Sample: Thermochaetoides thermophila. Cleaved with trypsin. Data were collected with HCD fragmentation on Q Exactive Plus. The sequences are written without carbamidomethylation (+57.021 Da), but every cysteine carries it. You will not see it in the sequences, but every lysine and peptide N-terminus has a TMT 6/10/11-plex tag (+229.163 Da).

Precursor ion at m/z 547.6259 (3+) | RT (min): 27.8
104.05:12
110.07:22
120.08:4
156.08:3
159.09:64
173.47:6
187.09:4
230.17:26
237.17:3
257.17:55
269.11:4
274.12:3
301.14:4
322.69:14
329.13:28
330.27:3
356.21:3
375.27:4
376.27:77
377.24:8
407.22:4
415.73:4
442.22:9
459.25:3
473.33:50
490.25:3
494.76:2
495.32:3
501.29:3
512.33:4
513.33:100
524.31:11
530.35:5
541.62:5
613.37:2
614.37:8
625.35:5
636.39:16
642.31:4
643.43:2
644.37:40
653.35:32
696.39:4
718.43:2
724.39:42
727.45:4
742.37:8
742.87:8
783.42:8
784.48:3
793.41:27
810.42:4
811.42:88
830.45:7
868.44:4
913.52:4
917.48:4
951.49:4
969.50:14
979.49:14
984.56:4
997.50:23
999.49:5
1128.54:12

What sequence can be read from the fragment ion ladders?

Converting the precursor at m/z 547.6259 (3+) to neutral mass gives 1639.856 Da.

y series | from C-terminus | start H2O + H+ (19.018):
y1 376.27: +357.25 = K(+229.16)
y2 513.33: +137.06 = H
y3 644.37: +131.04 = M
y4 830.45: +186.08 = W
y5 917.48: +87.03 = S
Delta mass, final y ion to intact peptide (MH+): 723.38 = unidentified residues

b series (read from the N-terminus; start 1.007, a proton):
b1 377.24: +376.23 = F with the terminal +229.16
b2 524.31: +147.07 = F
b3 653.35: +129.04 = E
b4 724.39: +71.04 = A
b5 811.42: +87.03 = S
b6 997.50: +186.08 = W
b7 1128.54: +131.04 = M
MH+ - H2O - last b ion: 494.31 = maybe H + K(+229.16); order not shown

The match is FFEASWMHK (calculated mass 1639.859 Da).

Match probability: 0.99
Labelled peaks: 104.05 (Imm-M) | 110.07 (Imm-H) | 120.08 (Imm-F) | 159.09 (Imm-W) | 230.17 (whole tag) | 257.17 (y2²⁺) | 269.11 (int MH) | 274.12 (int SW) | 322.69 (y3²⁺) | 376.27 (y1) | 377.24 (b1) | 407.22 (y4-NH3²⁺) | 415.73 (y4²⁺) | 459.25 (y5²⁺) | 494.76 (y6²⁺) | 495.32 (y2-H2O) | 513.33 (y2) | 524.31 (b2) | 541.62 (precursor-H2O³⁺) | 625.35 (a3) | 644.37 (y3) | 653.35 (b3) | 696.39 (a4) | 724.39 (b4) | 783.42 (a5) | 793.41 (b5-H2O) | 811.42 (b5) | 830.45 (y4) | 917.48 (y5) | 969.50 (a6) | 979.49 (b6-H2O) | 997.50 (b6) | 1128.54 (b7)